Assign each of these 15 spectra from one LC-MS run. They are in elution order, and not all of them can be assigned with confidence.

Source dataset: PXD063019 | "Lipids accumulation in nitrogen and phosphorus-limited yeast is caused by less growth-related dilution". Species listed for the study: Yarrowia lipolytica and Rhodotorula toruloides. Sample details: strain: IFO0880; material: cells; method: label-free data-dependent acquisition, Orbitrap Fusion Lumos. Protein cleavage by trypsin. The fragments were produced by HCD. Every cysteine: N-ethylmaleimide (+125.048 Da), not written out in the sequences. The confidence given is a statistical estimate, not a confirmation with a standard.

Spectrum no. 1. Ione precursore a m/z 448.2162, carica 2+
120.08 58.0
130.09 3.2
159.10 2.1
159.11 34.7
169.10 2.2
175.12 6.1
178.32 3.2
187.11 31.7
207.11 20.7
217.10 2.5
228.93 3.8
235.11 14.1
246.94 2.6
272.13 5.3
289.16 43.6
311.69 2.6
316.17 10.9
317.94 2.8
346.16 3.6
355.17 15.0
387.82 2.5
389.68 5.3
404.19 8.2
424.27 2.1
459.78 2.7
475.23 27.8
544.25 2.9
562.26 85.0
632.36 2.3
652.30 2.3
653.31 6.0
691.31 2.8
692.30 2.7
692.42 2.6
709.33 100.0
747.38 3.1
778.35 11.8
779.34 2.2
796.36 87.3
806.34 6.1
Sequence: VSFSADNR
Match probability: 0.99
Precursor mass error: -1.9 ppm
Matched intensity: 92%
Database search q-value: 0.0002
Observed mass: 894.418 Da
Order taken from the database: none
Fragment ions: imm. F = 120.08 | a(2) = 159.11 | b(2)-H2O = 169.10 | y(1) = 175.12 | b(2) = 187.11 | internal SF-CO = 207.11 | internal SF-H2O = 217.10 | internal SF = 235.11 | y(2)-NH3 = 272.13 | y(2) = 289.16 | b(3)-H2O = 316.17 | y(6)-H2O++ = 346.16 | y(6)++ = 355.17 | y(7)-H2O++ = 389.68 | y(3) = 404.19 | y(4) = 475.23 | y(5)-H2O = 544.25 | y(5) = 562.26 | y(6)-H2O = 691.31 | y(6)-NH3 = 692.30 | y(6) = 709.33 | y(7)-H2O = 778.35 | y(7)-NH3 = 779.34 | y(7) = 796.36

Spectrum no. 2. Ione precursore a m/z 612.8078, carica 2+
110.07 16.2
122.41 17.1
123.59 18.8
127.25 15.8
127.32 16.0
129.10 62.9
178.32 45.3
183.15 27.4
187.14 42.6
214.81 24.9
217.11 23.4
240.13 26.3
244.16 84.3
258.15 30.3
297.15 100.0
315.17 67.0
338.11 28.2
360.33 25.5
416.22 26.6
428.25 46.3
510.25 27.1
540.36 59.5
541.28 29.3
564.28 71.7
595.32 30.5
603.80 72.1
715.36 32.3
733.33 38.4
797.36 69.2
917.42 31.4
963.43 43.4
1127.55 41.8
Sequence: PPLSDGTEPSPK
Match probability: 0.85
Precursor mass error: -1.9 ppm
Matched intensity: 45%
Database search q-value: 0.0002
Observed mass: 1223.601 Da
Order taken from the database: P2-L3, S4-D5, G6-E8, P9-S10, P11-K12
Fragment ions: y(1)-H2O = 129.10 | y(2) = 244.16 | y(4) = 428.25 | b(5) = 510.25 | y(11)++ = 564.28 | precursor-H2O++ = 603.80 | y(7) = 715.36 | b(8) = 797.36 | y(9) = 917.42 | b(10)-H2O = 963.43 | y(11) = 1127.55

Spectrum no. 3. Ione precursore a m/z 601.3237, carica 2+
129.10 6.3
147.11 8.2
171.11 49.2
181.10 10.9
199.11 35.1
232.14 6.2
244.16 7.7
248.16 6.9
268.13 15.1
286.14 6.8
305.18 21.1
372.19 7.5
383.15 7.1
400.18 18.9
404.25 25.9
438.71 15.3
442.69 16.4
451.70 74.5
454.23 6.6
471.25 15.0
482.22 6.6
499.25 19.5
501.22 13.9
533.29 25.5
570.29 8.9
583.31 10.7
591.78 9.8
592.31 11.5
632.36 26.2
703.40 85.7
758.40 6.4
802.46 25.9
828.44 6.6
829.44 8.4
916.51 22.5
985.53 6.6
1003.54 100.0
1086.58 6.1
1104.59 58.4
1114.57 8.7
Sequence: PTSNVAVEVGTK
Match probability: 0.99
Precursor mass error: -1.8 ppm
Matched intensity: 77%
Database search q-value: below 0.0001
Observed mass: 1200.633 Da
Order taken from the database: none
Fragment ions: y(1)-H2O = 129.10 | y(1) = 147.11 | a(2) = 171.11 | b(2)-H2O = 181.10 | b(2) = 199.11 | y(2) = 248.16 | b(3)-H2O = 268.13 | b(3) = 286.14 | y(3) = 305.18 | a(4) = 372.19 | b(4)-NH3 = 383.15 | b(4) = 400.18 | y(4) = 404.25 | a(5) = 471.25 | b(5)-NH3 = 482.22 | b(5) = 499.25 | y(5) = 533.29 | b(6) = 570.29 | precursor-H2O++ = 592.31 | y(6) = 632.36 | y(7) = 703.40 | y(8) = 802.46 | y(9) = 916.51 | y(10)-H2O = 985.53 | y(10) = 1003.54 | y(11)-H2O = 1086.58 | y(11) = 1104.59

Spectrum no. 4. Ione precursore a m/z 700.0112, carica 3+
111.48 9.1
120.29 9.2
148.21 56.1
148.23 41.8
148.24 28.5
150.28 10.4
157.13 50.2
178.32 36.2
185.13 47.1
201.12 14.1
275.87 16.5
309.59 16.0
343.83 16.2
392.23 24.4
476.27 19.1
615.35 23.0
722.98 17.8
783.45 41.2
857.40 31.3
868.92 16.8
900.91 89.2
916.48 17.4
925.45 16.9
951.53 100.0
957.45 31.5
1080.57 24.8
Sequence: ALLSGGGDM(+15.99)AEEPAPASQRPK
Match probability: 0.90
Precursor mass error: -2.0 ppm
Matched intensity: 66%
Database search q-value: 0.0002
Observed mass: 2097.012 Da
Order taken from the database: A1-L2, G5-E11, P13-A14, P15-A16, S17-K21
Fragment ions: a(2) = 157.13 | b(2) = 185.13 | internal LS = 201.12 | y(7)++ = 392.23 | y(9)++ = 476.27 | y(5) = 615.35 | y(7) = 783.45 | y(17)++ = 857.40 | y(18)-CH4SO++ = 868.92 | y(18)++ = 900.91 | y(19)-CH4SO++ = 925.45 | y(9) = 951.53 | y(19)++ = 957.45 | y(10) = 1080.57

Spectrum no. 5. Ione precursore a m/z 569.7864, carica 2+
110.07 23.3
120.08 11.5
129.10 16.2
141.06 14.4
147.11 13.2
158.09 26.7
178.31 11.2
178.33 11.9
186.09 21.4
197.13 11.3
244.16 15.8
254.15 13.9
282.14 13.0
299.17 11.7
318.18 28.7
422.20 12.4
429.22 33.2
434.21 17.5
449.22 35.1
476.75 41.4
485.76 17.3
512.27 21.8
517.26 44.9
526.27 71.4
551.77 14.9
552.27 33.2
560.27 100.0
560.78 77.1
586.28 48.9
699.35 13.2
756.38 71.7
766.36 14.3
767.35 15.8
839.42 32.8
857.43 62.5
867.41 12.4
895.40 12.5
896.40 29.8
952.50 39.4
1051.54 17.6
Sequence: N(-17.03)ALTGLHMGGGK
Match probability: 0.70
Observed mass: 1137.558 Da
Fragment ions: imm. H = 110.07 | y(1)-H2O = 129.10 | a(2) = 141.06 | y(1) = 147.11 | a(3) = 254.15 | b(3) = 282.14 | y(4) = 318.18 | b(5)-H2O = 422.20 | y(9)++ = 429.22 | y(5) = 449.22 | y(10)-H2O++ = 476.75 | y(10)++ = 485.76 | y(11)-H2O++ = 512.27 | precursor-H2O++ = 560.78 | y(6) = 586.28 | y(7) = 699.35 | y(8) = 756.38 | y(9)-H2O = 839.42 | y(9) = 857.43 | y(10)-H2O = 952.50

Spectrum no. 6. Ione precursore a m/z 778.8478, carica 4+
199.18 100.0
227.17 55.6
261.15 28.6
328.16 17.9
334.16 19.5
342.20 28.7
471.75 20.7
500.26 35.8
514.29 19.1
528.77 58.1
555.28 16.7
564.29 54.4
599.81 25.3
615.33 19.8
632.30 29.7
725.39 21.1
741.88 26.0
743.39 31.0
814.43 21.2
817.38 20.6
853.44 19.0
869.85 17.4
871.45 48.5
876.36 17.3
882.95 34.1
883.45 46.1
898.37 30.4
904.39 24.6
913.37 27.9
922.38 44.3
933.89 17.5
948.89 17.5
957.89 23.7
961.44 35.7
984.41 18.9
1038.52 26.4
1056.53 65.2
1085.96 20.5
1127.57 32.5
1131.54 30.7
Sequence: not identified
Observed mass: 3111.362 Da

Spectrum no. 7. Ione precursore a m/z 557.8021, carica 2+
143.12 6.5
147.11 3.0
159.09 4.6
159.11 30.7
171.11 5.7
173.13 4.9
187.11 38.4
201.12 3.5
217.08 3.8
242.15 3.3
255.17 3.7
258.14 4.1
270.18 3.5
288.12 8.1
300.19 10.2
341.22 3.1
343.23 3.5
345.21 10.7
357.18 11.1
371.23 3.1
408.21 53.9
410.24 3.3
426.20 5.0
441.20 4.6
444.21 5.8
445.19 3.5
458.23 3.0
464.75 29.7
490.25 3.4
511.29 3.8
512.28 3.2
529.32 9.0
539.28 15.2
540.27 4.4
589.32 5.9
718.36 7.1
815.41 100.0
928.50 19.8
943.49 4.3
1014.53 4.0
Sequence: SVLPEVDVEK
Match probability: 0.50
Alternative assignments: SVIPEVDVEK (confidence 0.50)
The I/L forms fit the peaks equally well.
Observed mass: 1113.590 Da
Fragment ions (first sequence): y(1) = 147.11 | a(2) = 159.11 | b(2) = 187.11 | y(2)-H2O = 258.14 | b(3) = 300.19 | y(7)++ = 408.21 | internal PEVD = 441.20 | y(8)++ = 464.75 | y(4) = 490.25 | y(5) = 589.32 | y(6) = 718.36 | y(7) = 815.41 | y(8) = 928.50

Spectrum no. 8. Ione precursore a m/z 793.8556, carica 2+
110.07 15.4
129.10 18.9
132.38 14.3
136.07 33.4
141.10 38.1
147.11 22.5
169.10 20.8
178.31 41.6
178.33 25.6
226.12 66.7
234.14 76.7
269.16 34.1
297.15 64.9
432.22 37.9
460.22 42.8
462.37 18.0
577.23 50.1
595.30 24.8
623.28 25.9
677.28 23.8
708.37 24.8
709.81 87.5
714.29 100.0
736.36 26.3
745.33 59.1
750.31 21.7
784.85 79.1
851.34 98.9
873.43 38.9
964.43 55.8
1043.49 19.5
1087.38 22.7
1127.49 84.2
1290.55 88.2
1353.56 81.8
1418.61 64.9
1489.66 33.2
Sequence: PAGAYYLHHCDSK
Match probability: 0.99
Precursor mass error: -1.1 ppm
Matched intensity: 89%
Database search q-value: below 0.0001
Observed mass: 1585.697 Da
Order taken from the database: C10-D11
Fragment ions: imm. H = 110.07 | y(1)-H2O = 129.10 | imm. Y = 136.07 | a(2) = 141.10 | y(1) = 147.11 | b(2) = 169.10 | b(3) = 226.12 | y(2) = 234.14 | a(4) = 269.16 | b(4) = 297.15 | a(5) = 432.22 | b(5) = 460.22 | y(4) = 577.23 | b(6) = 623.28 | b(11)++ = 677.28 | a(7) = 708.37 | y(11)++ = 709.81 | y(5) = 714.29 | b(7) = 736.36 | y(12)++ = 745.33 | precursor-H2O++ = 784.85 | y(6) = 851.34 | b(8) = 873.43 | y(7) = 964.43 | y(8) = 1127.49 | y(9) = 1290.55 | b(11) = 1353.56 | y(11) = 1418.61 | y(12) = 1489.66

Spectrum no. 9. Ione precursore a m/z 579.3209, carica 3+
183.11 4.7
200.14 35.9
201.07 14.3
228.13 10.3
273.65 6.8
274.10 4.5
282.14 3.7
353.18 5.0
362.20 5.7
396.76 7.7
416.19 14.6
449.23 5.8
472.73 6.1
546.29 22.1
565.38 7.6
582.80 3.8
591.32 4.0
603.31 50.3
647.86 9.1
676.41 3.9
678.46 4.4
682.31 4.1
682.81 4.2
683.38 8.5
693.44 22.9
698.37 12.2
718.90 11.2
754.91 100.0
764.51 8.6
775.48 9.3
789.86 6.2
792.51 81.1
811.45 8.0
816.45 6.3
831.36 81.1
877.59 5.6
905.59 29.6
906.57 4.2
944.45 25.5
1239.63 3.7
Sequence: NLIRPVVICGPSGTGK
Match probability: 0.99
Precursor mass error: -2.4 ppm
Matched intensity: 84%
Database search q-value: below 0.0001
Observed mass: 1734.941 Da
Order taken from the database: P5-V6, G13-K16
Fragment ions: a(2) = 200.14 | b(2) = 228.13 | y(6)++ = 273.65 | y(4) = 362.20 | b(7)++ = 396.76 | y(8)++ = 416.19 | y(5) = 449.23 | y(9)++ = 472.73 | y(6) = 546.29 | y(7) = 603.31 | b(6)-NH3 = 676.41 | b(6) = 693.44 | y(13)++ = 698.37 | y(14)++ = 754.91 | a(7) = 764.51 | b(7)-NH3 = 775.48 | b(7) = 792.51 | y(15)++ = 811.45 | y(8) = 831.36 | a(8) = 877.59 | b(8) = 905.59 | y(9) = 944.45 | y(12) = 1239.63

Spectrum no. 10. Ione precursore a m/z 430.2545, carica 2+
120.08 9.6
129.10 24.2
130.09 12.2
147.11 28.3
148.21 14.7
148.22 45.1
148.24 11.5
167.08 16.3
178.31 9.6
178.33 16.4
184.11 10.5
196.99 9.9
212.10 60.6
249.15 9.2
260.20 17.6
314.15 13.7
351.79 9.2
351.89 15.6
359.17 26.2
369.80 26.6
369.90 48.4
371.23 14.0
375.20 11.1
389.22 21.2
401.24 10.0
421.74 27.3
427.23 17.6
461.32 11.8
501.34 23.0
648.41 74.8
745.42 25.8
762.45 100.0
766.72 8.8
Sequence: PNFLQLK
Match probability: 0.99
Precursor mass error: -2.2 ppm
Matched intensity: 62%
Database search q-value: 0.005
Observed mass: 858.494 Da
Order taken from the database: L4-Q5
Fragment ions: imm. F = 120.08 | y(1)-H2O = 129.10 | y(1)-NH3 = 130.09 | y(1) = 147.11 | a(2) = 184.11 | b(2) = 212.10 | y(2) = 260.20 | b(3) = 359.17 | y(3)-NH3 = 371.23 | internal NFL = 375.20 | internal FLQ = 389.22 | precursor-NH3++ = 421.74 | y(4) = 501.34 | y(5) = 648.41 | y(6)-NH3 = 745.42 | y(6) = 762.45

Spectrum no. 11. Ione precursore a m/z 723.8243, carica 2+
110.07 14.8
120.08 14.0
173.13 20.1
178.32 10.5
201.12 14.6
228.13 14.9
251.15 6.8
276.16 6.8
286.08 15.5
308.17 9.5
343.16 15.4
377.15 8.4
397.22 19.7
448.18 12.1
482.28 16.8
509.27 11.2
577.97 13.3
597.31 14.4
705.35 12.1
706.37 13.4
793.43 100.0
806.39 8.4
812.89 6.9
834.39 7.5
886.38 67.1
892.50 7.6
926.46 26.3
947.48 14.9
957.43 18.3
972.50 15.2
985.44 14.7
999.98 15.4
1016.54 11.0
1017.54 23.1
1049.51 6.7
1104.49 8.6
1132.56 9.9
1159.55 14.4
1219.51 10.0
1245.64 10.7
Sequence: INDFAPGEWNHF
Match probability: 0.85
Precursor mass error: -1.6 ppm
Matched intensity: 28%
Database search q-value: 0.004
Observed mass: 1445.634 Da
Order taken from the database: I1-N2, P6-F12
Fragment ions: imm. H = 110.07 | imm. F = 120.08 | b(2) = 228.13 | b(3) = 343.16 | internal NDF = 377.15 | internal NDFA = 448.18 | y(7) = 886.38 | y(8) = 957.43 | y(9) = 1104.49 | y(10) = 1219.51

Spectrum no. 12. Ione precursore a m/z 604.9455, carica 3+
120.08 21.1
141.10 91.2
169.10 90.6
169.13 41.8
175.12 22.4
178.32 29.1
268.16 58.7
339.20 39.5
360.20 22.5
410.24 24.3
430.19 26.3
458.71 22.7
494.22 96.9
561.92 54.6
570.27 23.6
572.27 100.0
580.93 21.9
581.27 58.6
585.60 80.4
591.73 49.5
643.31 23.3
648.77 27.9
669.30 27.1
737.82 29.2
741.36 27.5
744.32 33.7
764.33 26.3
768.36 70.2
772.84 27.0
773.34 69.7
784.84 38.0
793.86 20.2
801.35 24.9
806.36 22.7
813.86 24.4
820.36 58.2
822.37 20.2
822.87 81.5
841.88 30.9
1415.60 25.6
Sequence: unassigned
Observed mass: 1811.815 Da

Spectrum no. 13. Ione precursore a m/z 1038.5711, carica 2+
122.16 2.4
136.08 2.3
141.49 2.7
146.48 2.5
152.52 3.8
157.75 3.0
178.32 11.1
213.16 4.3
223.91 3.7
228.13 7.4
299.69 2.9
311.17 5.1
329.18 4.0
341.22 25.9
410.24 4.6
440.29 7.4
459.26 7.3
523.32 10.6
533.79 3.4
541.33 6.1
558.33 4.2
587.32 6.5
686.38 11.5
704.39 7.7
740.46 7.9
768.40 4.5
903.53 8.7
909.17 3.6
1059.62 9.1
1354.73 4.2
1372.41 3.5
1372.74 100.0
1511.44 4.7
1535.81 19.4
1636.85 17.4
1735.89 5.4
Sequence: LVQVTYPTDGVYGGPLLGVK
Match probability: 0.90
Precursor mass error: -1.3 ppm
Matched intensity: 75%
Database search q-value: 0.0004
Observed mass: 2075.128 Da
Order taken from the database: L1-V2, P7-D9, G10-V11, G13-K20
Fragment ions: imm. Y = 136.08 | b(2) = 213.16 | internal VQ = 228.13 | b(3) = 341.22 | b(4) = 440.29 | b(5)-H2O = 523.32 | b(5) = 541.33 | b(6)-H2O = 686.38 | b(6) = 704.39 | y(8) = 740.46 | y(15)++ = 768.40 | y(9) = 903.53 | y(11) = 1059.62 | y(14)-H2O = 1354.73 | y(14) = 1372.74 | y(15) = 1535.81 | y(16) = 1636.85

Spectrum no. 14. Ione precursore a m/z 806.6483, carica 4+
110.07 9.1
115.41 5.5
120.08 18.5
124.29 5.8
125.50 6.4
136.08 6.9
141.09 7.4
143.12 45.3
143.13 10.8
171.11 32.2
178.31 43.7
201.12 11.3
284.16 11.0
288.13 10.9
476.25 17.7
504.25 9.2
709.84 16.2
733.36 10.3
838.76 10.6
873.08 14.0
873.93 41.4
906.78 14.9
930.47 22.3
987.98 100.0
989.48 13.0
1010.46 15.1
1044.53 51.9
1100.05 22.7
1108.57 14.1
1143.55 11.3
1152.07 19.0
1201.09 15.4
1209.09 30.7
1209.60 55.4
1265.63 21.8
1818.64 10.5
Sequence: GLEGFTSLN(+0.98)SQIDLSQIHCLNEAAGHTIK selected as M+1
Match probability: 0.75
Alternative assignments: GLEGFTSLNSQIDLSQIHCLNEAAGHTIK selected as M+2 (confidence 0.15)
Either deamidation, or the instrument picked a heavier isotope.
Observed mass: 3222.564 Da (M+1 peak)
Fragment ions (first sequence): imm. H = 110.07 | imm. F = 120.08 | a(2) = 143.12 | b(2) = 171.11 | internal SL = 201.12 | a(5) = 476.25 | b(5) = 504.25 | y(12)++ = 709.84 | y(15)++ = 873.93 | y(16)++ = 930.47 | y(17)++ = 987.98 | y(18)++ = 1044.53 | y(19)-NH3++ = 1100.05 | y(19)++ = 1108.57 | y(20)-NH3++ = 1143.55 | y(20)++ = 1152.07 | y(21)-NH3++ = 1201.09 | y(21)++ = 1209.60

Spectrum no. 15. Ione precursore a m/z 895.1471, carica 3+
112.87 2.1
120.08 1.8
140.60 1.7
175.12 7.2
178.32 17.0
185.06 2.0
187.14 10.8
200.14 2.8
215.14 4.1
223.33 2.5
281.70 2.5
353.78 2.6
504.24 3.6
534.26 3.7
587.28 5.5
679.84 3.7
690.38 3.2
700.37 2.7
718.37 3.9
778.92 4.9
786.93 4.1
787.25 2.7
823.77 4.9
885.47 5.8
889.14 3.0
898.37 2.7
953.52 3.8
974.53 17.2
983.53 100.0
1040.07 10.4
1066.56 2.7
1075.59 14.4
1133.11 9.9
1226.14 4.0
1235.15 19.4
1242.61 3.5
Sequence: TLGFDALPVNVVVPQ(+0.98)TFNERPGRR
Match probability: 0.55
Alternative assignments: TLGFDALPVNVVVPQTFN(+0.98)ERPGRR (confidence 0.20)
Too few site-determining ions to place the modification firmly.
Observed mass: 2682.419 Da
Fragment ions (first sequence): imm. F = 120.08 | y(1) = 175.12 | a(2) = 187.14 | b(2) = 215.14 | b(5) = 534.26 | b(6)-H2O = 587.28 | y(11)++ = 679.84 | a(7) = 690.38 | b(7)-H2O = 700.37 | b(7) = 718.37 | y(13)++ = 778.92 | y(22)+++ = 823.77 | y(15)++ = 885.47 | precursor-H2O+++ = 889.14 | y(17)-H2O++ = 974.53 | y(17)++ = 983.53 | y(18)++ = 1040.07 | y(19)++ = 1075.59 | y(20)++ = 1133.11 | y(22)-H2O++ = 1226.14 | y(22)++ = 1235.15